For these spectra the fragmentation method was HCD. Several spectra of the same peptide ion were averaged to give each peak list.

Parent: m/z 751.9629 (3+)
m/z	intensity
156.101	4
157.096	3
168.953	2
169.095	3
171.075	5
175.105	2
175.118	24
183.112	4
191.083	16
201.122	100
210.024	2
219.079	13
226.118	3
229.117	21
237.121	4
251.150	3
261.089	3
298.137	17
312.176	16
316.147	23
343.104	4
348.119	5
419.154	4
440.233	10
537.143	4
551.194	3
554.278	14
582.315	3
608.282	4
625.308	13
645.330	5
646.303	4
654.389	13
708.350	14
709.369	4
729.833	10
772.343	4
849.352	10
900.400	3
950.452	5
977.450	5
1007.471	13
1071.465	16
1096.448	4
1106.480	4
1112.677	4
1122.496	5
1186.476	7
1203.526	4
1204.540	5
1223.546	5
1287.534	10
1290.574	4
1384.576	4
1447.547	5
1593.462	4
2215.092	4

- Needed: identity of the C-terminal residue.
  Arginine, i.e. R.

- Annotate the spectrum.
  175.118 = y1 +R | 312.176 = y2 +H | 440.233 = y3 +Q | 554.278 = y4 +N | 625.308 = y5 +A | 772.343 = y6 +M(+15.99) | 900.400 = y7 +Q | 1071.465 = y9 +GN | 1186.476 = y10 +D | 1287.534 = y11 +T | 1447.547 = y12 +C(+57.02) | 229.117 = b2 +DI | 316.147 = b3 +S | 608.282 = y5-NH3 | 708.350 = y6-CH4SO | 950.452 = y8-CH4SO | 1007.471 = y9-CH4SO | 1122.496 = y10-CH4SO | 1223.546 = y11-CH4SO | 298.137 = b3-H2O | 201.122 = a2 | 191.083 = SM-CO internal | 219.079 = SM internal | 261.089 = ME internal | 348.119 = SME internal | 419.154 = SMEA internal | 537.143 = C(+57.02)C(+57.02)TD internal

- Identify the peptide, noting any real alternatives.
  DISMEAC(+57.02)C(+57.02)TDGNQM(+15.99)ANQHR [99%]

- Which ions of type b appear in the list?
  b2 and b3.

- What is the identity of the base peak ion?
  The annotation at m/z 201.122 is a2, which stands for the first 2 residues (DI), charge 1+, minus CO.

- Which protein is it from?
  Fibulin-1 (Fbln1, Q08879), residues 30 to 48.